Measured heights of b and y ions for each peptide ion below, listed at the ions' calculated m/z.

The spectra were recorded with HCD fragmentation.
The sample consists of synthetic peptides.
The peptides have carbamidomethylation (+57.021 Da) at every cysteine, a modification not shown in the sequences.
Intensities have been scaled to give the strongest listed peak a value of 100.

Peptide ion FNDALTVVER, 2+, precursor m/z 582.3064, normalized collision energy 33
175.119,16% = y1;
262.119,31% = b2;
304.162,8% = y2;
377.146,38% = b3;
403.230,19% = y3;
448.183,10% = b4;
502.298,25% = y4;
561.267,1% = b5;
603.346,100% = y5;
716.430,65% = y6;
787.467,44% = y7;
902.494,76% = y8;
1016.537,21% = y9

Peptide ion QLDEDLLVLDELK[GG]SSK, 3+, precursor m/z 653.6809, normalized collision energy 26
147.113,6% = y1;
234.145,9% = y2;
242.150,11% = b2;
321.177,33% = y3;
338.703,4% = y5²⁺;
460.738,14% = y7²⁺;
517.280,55% = y8²⁺;
563.315,36% = y4;
566.814,40% = y9²⁺;
601.246,6% = b5;
623.356,24% = y10²⁺;
676.399,23% = y5;
679.898,16% = y11²⁺;
714.330,32% = b6;
737.412,36% = y12²⁺;
801.933,22% = y13²⁺;
805.441,24% = y6;
827.415,48% = b7;
859.446,58% = y14²⁺;
915.988,5% = y15²⁺;
920.468,100% = y7;
926.483,32% = b8;
1033.552,95% = y8;
1132.621,36% = y9;
1154.594,4% = b10;
1245.705,5% = y10;
1283.637,4% = b11

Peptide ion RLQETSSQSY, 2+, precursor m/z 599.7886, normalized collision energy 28
182.081,59% = y1;
269.113,100% = y2;
270.192,4% = b2;
314.674,5% = b5²⁺;
358.190,4% = b6²⁺;
397.172,5% = y3;
398.251,13% = b3;
401.706,3% = b7²⁺;
465.736,5% = b8²⁺;
484.204,3% = y4;
509.252,47% = b9²⁺;
527.294,18% = b4;
571.236,2% = y5;
628.341,27% = b5;
672.284,2% = y6;
715.373,35% = b6;
802.405,33% = b7;
930.464,89% = b8;
1017.496,30% = b9

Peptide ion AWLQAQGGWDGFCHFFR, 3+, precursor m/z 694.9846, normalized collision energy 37
175.119,26% = y1;
258.124,100% = b2;
322.187,22% = y2;
371.208,4% = b3;
469.256,28% = y3;
485.721,19% = y7²⁺;
543.235,9% = y8²⁺;
570.303,3% = b5;
606.315,28% = y4;
664.785,5% = y10²⁺;
693.296,9% = y11²⁺;
766.345,35% = y5;
913.414,13% = y6;
970.435,70% = y7;
1085.462,41% = y8;
1271.542,11% = y9;
1328.563,11% = y10;
1385.584,38% = y11;
1513.643,8% = y12;
1584.680,4% = y13

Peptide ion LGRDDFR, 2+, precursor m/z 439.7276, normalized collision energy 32
171.113,2% = b2;
175.119,11% = y1;
322.187,100% = y2;
327.214,3% = b3;
383.186,2% = y6²⁺;
437.214,4% = y3;
442.241,7% = b4;
552.241,4% = y4;
557.268,82% = b5;
704.336,5% = b6

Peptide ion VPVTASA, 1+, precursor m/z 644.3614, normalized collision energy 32
177.087,25% = y2;
197.128,100% = b2;
248.124,7% = y3;
296.197,38% = b3;
349.172,19% = y4;
397.245,36% = b4;
468.282,27% = b5;
545.293,41% = y6;
555.314,11% = b6

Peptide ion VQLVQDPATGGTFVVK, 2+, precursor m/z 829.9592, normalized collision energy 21
147.113,9% = y1;
228.134,58% = b2;
246.181,8% = y2;
341.218,76% = b3;
345.250,4% = y3;
440.287,47% = b4;
492.318,5% = y4;
568.345,18% = b5;
610.320,4% = y12²⁺;
659.854,6% = y13²⁺;
683.372,43% = b6;
707.409,14% = y7;
716.396,39% = y14²⁺;
780.425,11% = b7;
808.456,7% = y8;
952.510,6% = b9;
976.546,100% = y10;
1091.573,64% = y11;
1219.632,81% = y12;
1318.700,43% = y13;
1431.784,34% = y14;
1512.806,5% = b15

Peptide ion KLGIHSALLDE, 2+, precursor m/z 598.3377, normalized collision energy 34
148.060,88% = y1;
242.186,9% = b2;
263.087,100% = y2;
275.179,4% = b5²⁺;
299.208,2% = b3;
318.695,19% = b6²⁺;
354.214,50% = b7²⁺;
376.171,14% = y3;
410.756,54% = b8²⁺;
412.292,7% = b4;
467.298,15% = b9²⁺;
489.255,3% = y4;
524.811,39% = b10²⁺;
549.351,20% = b5;
636.383,7% = b6;
707.420,41% = b7;
784.384,7% = y7;
820.504,77% = b8;
933.588,35% = b9;
954.489,10% = y9;
1048.615,13% = b10;
1067.573,7% = y10

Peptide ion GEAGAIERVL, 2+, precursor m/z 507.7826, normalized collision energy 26
132.102,8% = y1;
187.071,86% = b2;
231.170,4% = y2;
258.108,32% = b3;
315.130,10% = b4;
315.203,5% = y5²⁺;
350.721,6% = y6²⁺;
379.232,2% = y7²⁺;
386.167,22% = b5;
387.271,16% = y3;
392.701,8% = b8²⁺;
414.751,24% = y8²⁺;
442.235,5% = b9²⁺;
516.314,76% = y4;
628.294,1% = b7;
629.398,96% = y5;
700.435,39% = y6;
757.457,100% = y7;
784.395,8% = b8;
828.494,74% = y8;
883.463,9% = b9

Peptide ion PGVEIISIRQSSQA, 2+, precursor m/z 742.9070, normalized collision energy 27
155.081,32% = b2;
218.114,8% = y2;
254.150,36% = b3;
383.193,81% = b4;
483.293,37% = b9²⁺;
496.277,75% = b5;
520.236,4% = y5;
609.361,37% = b6;
634.354,7% = b12²⁺;
676.337,40% = y6;
696.393,10% = b7;
698.383,33% = b13²⁺;
789.421,21% = y7;
876.453,100% = y8;
989.537,100% = y9;
1093.636,6% = b10;
1102.621,42% = y10;
1180.668,7% = b11;
1231.664,38% = y11;
1330.733,10% = y12

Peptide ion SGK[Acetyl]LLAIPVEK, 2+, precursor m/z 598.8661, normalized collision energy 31
145.061,2% = b2;
147.113,3% = y1;
276.155,10% = y2;
315.166,100% = b3;
375.224,2% = y3;
428.250,16% = b4;
472.277,80% = y4;
526.839,3% = y9²⁺;
541.334,4% = b5;
585.361,11% = y5;
612.372,5% = b6;
656.398,20% = y6;
725.456,1% = b7;
769.482,28% = y7;
882.566,18% = y8

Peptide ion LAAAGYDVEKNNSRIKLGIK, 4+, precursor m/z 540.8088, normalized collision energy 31
147.113,12% = y1;
185.128,34% = b2;
256.166,7% = b3;
260.197,5% = y2;
317.218,2% = y3;
430.302,1% = y4;
500.307,3% = y13³⁺;
538.649,3% = y14³⁺;
571.854,3% = y10²⁺;
593.004,9% = y15³⁺;
612.011,49% = y16³⁺;
634.346,5% = b18³⁺;
635.690,56% = y17³⁺;
635.901,8% = y11²⁺;
659.369,100% = y18³⁺;
683.048,48% = y19³⁺;
700.423,13% = y12²⁺;
749.957,9% = y13²⁺;
807.470,21% = y14²⁺;
889.002,7% = y15²⁺;
917.513,19% = y16²⁺;
953.031,8% = y17²⁺